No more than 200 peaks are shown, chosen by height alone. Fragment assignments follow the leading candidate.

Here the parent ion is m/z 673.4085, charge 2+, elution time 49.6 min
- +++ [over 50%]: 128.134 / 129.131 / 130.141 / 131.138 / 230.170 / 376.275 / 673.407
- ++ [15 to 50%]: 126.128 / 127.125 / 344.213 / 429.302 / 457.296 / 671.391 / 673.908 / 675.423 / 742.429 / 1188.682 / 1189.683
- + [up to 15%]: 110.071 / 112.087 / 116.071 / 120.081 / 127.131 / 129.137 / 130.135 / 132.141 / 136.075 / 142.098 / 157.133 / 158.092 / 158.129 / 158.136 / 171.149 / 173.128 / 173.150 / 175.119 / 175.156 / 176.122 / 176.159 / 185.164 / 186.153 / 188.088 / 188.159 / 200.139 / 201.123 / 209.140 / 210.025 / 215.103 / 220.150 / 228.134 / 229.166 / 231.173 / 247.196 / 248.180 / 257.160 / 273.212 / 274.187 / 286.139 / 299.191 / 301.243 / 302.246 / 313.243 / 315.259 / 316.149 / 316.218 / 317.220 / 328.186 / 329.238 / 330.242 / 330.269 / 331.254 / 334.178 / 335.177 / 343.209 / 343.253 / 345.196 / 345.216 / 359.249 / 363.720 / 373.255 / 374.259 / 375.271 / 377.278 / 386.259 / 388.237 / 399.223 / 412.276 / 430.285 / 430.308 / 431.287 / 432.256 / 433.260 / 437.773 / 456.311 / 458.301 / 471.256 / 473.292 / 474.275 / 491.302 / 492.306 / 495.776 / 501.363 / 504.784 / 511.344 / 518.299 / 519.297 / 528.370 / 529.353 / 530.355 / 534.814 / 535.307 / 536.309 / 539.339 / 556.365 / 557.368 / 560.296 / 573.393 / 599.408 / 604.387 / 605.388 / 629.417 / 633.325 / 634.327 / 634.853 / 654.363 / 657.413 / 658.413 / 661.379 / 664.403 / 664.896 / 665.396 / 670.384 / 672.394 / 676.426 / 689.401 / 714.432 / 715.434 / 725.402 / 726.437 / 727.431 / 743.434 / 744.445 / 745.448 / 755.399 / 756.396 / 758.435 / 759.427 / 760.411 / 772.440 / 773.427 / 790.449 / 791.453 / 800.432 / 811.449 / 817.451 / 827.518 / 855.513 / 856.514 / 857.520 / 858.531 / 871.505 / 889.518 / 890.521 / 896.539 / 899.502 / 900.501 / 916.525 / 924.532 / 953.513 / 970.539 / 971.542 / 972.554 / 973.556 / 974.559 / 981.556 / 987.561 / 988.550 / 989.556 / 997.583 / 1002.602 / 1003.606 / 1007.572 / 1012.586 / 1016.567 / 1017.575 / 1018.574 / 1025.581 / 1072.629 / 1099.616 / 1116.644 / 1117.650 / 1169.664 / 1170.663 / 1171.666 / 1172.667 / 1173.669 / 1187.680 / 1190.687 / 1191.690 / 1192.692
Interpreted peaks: 376.275 y(1), 491.302 y(2), 604.387 y(3), 675.423 y(4), 790.449 y(5), 889.518 y(6), 1002.602 y(7), 344.213 b(1), 457.296 b(2), 556.365 b(3), 671.391 b(4), 742.429 b(5), 855.513 b(6), 970.539 b(7), 359.249 y(1)-NH3, 473.292 y(2)-H2O, 474.275 y(2)-NH3, 657.413 y(4)-H2O, 772.440 y(5)-H2O, 773.427 y(5)-NH3, 871.505 y(6)-H2O, 539.339 b(3)-NH3, 654.363 b(4)-NH3, 725.402 b(5)-NH3, 953.513 b(7)-NH3, 316.218 a(1), 429.302 a(2), 528.370 a(3), 714.432 a(5), 827.518 a(6), 664.403 precursor-H2O^2, 664.896 precursor-NH3^2, 673.407 precursor^2, 215.103 int. VD, 286.139 int. VDA, 328.186 int. IVD, 399.223 int. IVDA, 230.170 whole tag, 126.128 tag reporter, 127.125 tag reporter, 127.131 tag reporter, 128.134 tag reporter, 129.131 tag reporter, 129.137 tag reporter, 130.135 tag reporter, 130.141 tag reporter, 131.138 tag reporter, 132.141 tag reporter isotope, 231.173 whole tag isotope, 317.220 a(1) isotope, 345.216 b(1) isotope, 377.278 y(1) isotope, 430.308 a(2) isotope, 458.301 b(2) isotope, 492.306 y(2) isotope, 557.368 b(3) isotope, 605.388 y(3) isotope, 658.413 y(4)-H2O isotope, 665.396 precursor-NH3^2 isotope, 672.394 b(4) isotope, 673.908 precursor^2 isotope, 676.426 y(4) isotope, 715.434 a(5) isotope, 743.434 b(5) isotope, 791.453 y(5) isotope, 856.514 b(6) isotope, 857.520 b(6) 2nd isotope, 890.521 y(6) isotope, 971.542 b(7) isotope, 972.554 b(7) 2nd isotope, 1003.606 y(7) isotope
Candidate peptides: {"[+229.1629]-NIVDAIDK[+229.1629]": "99%"}
Elemental formula: C54[13C]8H106N12[15N]2O18
Calculated mass: 1344.8019 Da
Explained intensity: 80%
Bond coverage: 7 of 7
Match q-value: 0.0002
Observed mass: 1344.802 Da
Order taken from the database: none

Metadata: Proteolysis was carried out with trypsin.